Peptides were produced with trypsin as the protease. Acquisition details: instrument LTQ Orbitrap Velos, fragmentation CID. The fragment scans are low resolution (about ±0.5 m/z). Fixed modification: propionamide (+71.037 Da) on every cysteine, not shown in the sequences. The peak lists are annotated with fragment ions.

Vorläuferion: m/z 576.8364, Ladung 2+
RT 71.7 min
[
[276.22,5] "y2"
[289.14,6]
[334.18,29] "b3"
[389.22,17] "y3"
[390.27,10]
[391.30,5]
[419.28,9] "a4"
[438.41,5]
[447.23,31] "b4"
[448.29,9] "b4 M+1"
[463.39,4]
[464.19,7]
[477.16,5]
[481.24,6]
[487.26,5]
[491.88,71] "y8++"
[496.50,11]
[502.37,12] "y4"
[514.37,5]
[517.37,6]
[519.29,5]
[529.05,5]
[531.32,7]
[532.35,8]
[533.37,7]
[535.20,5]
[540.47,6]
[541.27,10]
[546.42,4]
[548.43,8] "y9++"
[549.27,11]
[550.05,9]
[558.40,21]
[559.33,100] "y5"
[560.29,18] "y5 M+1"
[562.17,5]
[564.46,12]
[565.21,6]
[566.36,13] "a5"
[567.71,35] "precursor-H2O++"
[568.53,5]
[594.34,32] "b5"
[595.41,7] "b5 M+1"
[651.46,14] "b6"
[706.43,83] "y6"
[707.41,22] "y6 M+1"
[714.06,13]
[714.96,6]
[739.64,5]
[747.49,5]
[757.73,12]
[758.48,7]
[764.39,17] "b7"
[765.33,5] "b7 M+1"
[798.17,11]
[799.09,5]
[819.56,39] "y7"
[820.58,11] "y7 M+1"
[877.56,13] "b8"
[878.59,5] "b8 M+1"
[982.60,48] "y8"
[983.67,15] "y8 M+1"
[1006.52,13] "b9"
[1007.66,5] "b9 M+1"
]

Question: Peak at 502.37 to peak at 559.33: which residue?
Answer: The two peaks differ by 56.96; this matches glycine (G), residue mass 57.02.

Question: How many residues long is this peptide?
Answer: Length: 10 residues.

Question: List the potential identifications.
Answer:
- GIYLFGILEK	0.99

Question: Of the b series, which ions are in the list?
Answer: b3, b4, b5, b6, b7, b8 and b9.

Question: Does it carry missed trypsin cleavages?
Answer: Zero missed sites.